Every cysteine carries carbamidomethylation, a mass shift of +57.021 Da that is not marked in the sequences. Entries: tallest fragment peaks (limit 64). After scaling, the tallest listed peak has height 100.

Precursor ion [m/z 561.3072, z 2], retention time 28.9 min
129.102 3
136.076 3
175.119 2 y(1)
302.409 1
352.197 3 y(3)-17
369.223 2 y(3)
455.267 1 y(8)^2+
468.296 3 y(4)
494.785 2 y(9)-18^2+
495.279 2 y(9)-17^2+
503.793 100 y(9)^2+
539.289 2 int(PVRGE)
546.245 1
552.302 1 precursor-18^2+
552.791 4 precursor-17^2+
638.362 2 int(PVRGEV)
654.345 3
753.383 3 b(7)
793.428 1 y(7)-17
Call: DPVRGEVPPR
Probability correct: 0.99
Calculated mass: 1120.5989 Da | Mass error: +0.8 ppm | Matched intensity: 92% | Cleavages seen: 5 of 9 | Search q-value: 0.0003 | Precursor neutral mass: 1120.600 Da | Termini: one end was not made by the enzyme | Order not shown by the fragments: V3-E6

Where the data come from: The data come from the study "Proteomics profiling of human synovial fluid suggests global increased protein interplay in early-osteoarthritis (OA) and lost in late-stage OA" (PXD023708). The sample was taken from Homo sapiens. The study profiles the synovial fluid proteome of patients with late-stage knee osteoarthritis (arthroplasty), early knee osteoarthritis (arthroscopy for degenerative meniscal tear) and deceased controls without knee osteoarthritis. It examines differential expression and protein co-expression across the groups. Samples were measured mainly by data-independent acquisition, with some data-dependent runs. The digesting enzyme was trypsin. Instrument used: Q Exactive HF-X. Fragmentation used: HCD.